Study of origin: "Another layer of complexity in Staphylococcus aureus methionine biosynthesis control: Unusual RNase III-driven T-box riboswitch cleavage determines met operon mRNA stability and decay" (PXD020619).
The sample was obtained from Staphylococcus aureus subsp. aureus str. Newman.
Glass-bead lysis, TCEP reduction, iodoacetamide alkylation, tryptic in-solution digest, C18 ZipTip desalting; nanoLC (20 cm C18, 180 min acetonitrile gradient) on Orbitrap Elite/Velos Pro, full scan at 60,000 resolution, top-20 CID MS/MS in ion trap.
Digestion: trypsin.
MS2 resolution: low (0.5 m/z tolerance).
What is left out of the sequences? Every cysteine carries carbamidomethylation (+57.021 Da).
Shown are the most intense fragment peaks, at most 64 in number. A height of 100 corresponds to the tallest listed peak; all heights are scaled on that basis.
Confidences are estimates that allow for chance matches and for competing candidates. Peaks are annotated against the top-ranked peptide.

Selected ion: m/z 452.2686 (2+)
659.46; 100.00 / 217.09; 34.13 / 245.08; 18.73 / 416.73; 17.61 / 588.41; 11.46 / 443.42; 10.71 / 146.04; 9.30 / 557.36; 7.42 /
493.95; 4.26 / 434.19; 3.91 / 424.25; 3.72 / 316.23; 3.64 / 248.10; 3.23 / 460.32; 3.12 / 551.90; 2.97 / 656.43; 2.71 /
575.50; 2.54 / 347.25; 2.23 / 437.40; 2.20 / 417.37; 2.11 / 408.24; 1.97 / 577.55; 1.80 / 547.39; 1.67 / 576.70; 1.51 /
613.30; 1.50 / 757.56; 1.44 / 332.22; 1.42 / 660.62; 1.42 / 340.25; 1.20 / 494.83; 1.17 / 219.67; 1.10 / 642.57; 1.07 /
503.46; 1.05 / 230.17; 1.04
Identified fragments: {"248.10": "y2 +TK", "347.25": "y3 +V", "460.32": "y4 +L", "588.41": "y5 +Q", "659.46": "y6 +A", "245.08": "b2 +[Delta:H(2)C(2)]-AF", "316.23": "b3 +A", "557.36": "b5 +QL", "656.43": "b6 +V", "217.09": "a2", "443.42": "p-H2O++", "660.62": "y6 isotope"}
Assignment: [Delta:H(2)C(2)]-AFAQLVTK
Certainty: weak, 45%
Neutral mass: 902.523 Da